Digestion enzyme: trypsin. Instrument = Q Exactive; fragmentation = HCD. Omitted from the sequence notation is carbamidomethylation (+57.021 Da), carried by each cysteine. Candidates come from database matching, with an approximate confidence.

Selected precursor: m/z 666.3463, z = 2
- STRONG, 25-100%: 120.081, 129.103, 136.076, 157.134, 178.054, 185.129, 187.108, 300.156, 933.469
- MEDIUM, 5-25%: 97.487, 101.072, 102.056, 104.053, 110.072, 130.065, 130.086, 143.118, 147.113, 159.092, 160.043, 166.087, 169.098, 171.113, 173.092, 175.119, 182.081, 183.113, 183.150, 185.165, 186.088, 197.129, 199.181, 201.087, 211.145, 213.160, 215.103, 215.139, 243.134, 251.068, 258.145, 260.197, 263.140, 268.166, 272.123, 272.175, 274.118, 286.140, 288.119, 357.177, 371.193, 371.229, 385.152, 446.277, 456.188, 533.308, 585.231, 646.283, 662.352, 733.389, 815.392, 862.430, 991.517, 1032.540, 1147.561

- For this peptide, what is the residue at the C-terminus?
  Lysine, written K.

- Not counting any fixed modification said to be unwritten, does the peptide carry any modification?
  None to report.

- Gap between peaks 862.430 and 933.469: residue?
  Delta = 71.039; match: alanine (A) (residue mass 71.037).

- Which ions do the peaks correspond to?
  147.113 y(1) +K, 260.197 y(2) +L, 446.277 y(3) +W, 533.308 y(4) +S, 662.352 y(5) +E, 733.389 y(6) +A, 862.430 y(7) +E, 933.469 y(8) +A, 1032.540 y(9) +V, 1147.561 y(10) +D, 185.129 b(2) +LA, 300.156 b(3) +D, 129.103 y(1)-H2O, 130.086 y(1)-NH3, 157.134 a(2), 143.118 internal VA-CO, 171.113 internal VA, 173.092 internal AE-CO, 187.108 internal DV-CO, 201.087 internal AE, 215.103 internal DV, 272.123 internal AEA, 274.118 internal SW, 286.140 internal ADV, 288.119 internal AES, 357.177 internal ADVA, 371.193 internal VAEA, 102.056 Imm-E, 159.092 Imm-W

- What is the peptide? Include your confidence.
  LADVAEAESWLK
Confidence: 99%
Other candidates: none in contention

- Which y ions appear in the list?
  y1, y2, y3, y4, y5, y6, y7, y8, y9 and y10.